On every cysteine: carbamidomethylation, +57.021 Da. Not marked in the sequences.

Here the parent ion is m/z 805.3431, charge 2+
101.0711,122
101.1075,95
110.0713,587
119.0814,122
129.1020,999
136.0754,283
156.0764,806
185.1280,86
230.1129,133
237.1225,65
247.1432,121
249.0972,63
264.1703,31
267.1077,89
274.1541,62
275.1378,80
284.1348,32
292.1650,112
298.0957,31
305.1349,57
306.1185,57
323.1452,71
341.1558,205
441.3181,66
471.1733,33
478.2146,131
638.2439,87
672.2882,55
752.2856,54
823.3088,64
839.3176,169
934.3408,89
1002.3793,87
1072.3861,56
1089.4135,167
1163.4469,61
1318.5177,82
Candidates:
1. KYTQSYSNCHGQH (99%)
Mods: only the fixed ones
Calculated monoisotopic mass: 1608.6739 Da
Matched intensity: 65%
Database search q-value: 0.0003
Stretches of unproven order: K1-Y2, T3-Q4
Matched peaks: 156.08: y1, 284.13: y2, 341.16: y3, 478.21: y4, 638.24: y5, 752.29: y6, 839.32: y7, 1002.38: y8, 1089.41: y9, 1318.52: y11, 292.17: b2, 267.11: y2-NH3, 323.15: y3-H2O, 1072.39: y9-NH3, 274.15: b2-H2O, 275.14: b2-NH3, 101.11: a1, 264.17: a2, 230.11: TQ internal, 298.10: CH internal, 101.07: immonium Q, 110.07: immonium H, 136.08: immonium Y

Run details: Source organism: Rattus norvegicus. The sample: method: nanoLC-MS/MS, data-dependent acquisition, label-free. The proteins underwent trypsin digestion.